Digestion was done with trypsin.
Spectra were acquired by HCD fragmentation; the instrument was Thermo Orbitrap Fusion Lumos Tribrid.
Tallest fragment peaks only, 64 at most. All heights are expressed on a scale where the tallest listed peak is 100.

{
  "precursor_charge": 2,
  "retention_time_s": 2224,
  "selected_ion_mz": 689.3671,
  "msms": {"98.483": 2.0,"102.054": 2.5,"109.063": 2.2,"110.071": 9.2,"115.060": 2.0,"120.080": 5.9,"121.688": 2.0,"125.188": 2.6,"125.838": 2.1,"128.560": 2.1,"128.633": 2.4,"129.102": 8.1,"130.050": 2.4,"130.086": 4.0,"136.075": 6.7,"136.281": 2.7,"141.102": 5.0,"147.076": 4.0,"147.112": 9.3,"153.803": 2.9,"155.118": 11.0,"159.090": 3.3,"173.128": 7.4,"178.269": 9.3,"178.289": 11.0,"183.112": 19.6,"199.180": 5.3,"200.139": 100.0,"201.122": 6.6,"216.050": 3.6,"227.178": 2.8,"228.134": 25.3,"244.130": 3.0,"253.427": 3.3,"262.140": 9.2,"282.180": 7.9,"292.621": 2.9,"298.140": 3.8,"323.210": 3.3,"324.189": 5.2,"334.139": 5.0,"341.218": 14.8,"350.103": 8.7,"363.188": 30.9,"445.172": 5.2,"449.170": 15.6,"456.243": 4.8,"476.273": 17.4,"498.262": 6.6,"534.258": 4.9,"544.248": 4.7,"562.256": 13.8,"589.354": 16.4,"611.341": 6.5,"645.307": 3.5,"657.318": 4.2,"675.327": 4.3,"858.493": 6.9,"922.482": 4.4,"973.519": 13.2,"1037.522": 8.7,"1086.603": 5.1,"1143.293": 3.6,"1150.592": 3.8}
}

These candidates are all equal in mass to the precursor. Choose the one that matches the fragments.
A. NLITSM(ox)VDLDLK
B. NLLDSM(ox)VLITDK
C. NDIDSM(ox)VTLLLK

Choose B, NLLDSM(ox)VLITDK. Matched b and y fragment ions: 5 for A, 11 for B and 1 for C.

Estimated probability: 0.99
Fragment assignments:
- 129.10: y1-H2O
- 130.09: y1-NH3
- 147.11: y1
- 200.14: a2
- 228.13: b2
- 244.13: y2-H2O
- 262.14: y2
- 323.21: b3-H2O
- 324.19: b3-NH3
- 341.22: b3
- 350.10: internal-DSM(ox)
- 363.19: y3
- 449.17: internal-DSM(ox)V
- 456.24: b4
- 476.27: y4
- 589.35: y5
- 858.49: y8-CH4SO
- 922.48: y8
- 973.52: y9-CH4SO
- 1037.52: y9
- 1086.60: y10-CH4SO
- 1150.59: y10